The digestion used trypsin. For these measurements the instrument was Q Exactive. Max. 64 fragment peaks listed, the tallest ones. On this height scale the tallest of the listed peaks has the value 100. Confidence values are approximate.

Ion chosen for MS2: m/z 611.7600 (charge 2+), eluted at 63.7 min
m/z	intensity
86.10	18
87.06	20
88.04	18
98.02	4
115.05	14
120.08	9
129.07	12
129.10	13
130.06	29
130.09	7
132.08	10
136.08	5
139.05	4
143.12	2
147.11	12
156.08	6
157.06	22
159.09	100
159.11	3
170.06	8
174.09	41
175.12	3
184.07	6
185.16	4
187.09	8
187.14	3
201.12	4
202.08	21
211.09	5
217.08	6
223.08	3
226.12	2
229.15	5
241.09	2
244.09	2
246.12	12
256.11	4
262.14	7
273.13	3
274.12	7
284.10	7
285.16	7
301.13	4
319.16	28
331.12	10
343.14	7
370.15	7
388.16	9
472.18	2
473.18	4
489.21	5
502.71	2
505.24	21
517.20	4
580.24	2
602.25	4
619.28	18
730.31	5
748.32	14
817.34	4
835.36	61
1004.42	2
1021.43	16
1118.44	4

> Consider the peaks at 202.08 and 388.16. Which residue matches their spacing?
Delta = 186.08; match: tryptophan (W) (residue mass 186.08).

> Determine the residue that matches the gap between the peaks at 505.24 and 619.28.
Here the gap is 114.04, a match for asparagine (N) with its residue mass of 114.04.

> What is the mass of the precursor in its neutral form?
The neutral mass is 1221.505 Da, from (m/z − 1.00728) × 2.

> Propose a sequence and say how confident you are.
{"NSWSENWGDK": "99%"}

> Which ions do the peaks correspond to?
| m/z | ion |
|---|---|
| 159.09 | W immonium |
| 835.36 | y7 |
| 174.09 | a2 |
| 319.16 | y3 |
| 202.08 | b2 |
| 505.24 | y4 |
| 87.06 | a1 |
| 88.04 | D immonium |
| 619.28 | y5 |
| 1021.43 | y8 |
| 748.32 | y6 |
| 129.10 | y1-H2O |
| 246.12 | internal SW-CO |
| 147.11 | y1 |
| 331.12 | internal SEN |
| 388.16 | b3 |
| 262.14 | y2 |
| 130.09 | y1-NH3 |
| 274.12 | internal SW |
| 370.15 | b3-H2O |
| 217.08 | internal SE |
| 184.07 | b2-H2O |
| 730.31 | y6-H2O |
| 256.11 | internal SW-H2O |
| 301.13 | internal NW |
| 602.25 | y5-NH3 |
| 517.20 | internal WSEN |
| 473.18 | internal NWGD |
| 817.34 | y7-H2O |
| 273.13 | internal NW-CO |
| 502.71 | y8-NH3^2 |
| 244.09 | internal EN |

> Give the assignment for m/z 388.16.
Identity of m/z 388.16: b3 - the first 3 residues (NSW), charge 1+.

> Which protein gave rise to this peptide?
Cathepsin La isoform X1 (ctsla, A0A8M2BCJ2), residues 339 to 348.